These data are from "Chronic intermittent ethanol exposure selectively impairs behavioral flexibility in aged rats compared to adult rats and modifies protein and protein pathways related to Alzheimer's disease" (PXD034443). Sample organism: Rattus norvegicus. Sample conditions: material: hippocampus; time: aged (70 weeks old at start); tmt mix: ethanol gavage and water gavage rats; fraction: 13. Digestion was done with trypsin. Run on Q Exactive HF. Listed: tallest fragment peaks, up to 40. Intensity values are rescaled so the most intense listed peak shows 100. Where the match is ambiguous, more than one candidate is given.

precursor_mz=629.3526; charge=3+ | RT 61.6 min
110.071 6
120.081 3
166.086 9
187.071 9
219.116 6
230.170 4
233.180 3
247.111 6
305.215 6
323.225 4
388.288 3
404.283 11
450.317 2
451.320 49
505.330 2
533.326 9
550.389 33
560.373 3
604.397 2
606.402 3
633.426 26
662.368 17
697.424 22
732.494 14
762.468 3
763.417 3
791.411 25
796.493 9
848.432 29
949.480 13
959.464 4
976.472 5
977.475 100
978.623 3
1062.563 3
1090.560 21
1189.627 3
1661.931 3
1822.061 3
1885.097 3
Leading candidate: [TMTpro]-VEEEGEIVM[Oxidation]VK[TMTpro] [near certain]
Precursor mass error: -0.2 ppm; Bond coverage: 10 of 10; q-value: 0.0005; Measured neutral mass: 1885.036 Da; Residues the ladder does not order: none
Fragment annotation: {"451.320": "y1", "550.389": "y2", "697.424": "y3", "796.493": "y4", "404.283": "b1", "533.326": "b2", "662.368": "b3", "791.411": "b4", "848.432": "b5", "977.475": "b6", "1090.560": "b7", "1189.627": "b8", "633.426": "y3-CH4SO", "732.494": "y4-CH4SO", "959.464": "b6-H2O", "505.330": "a2", "763.417": "a4", "949.480": "a6", "1062.563": "a7", "187.071": "int EG", "219.116": "int VM[Oxidation]-CO", "247.111": "int VM[Oxidation]", "305.215": "cleaved tag"}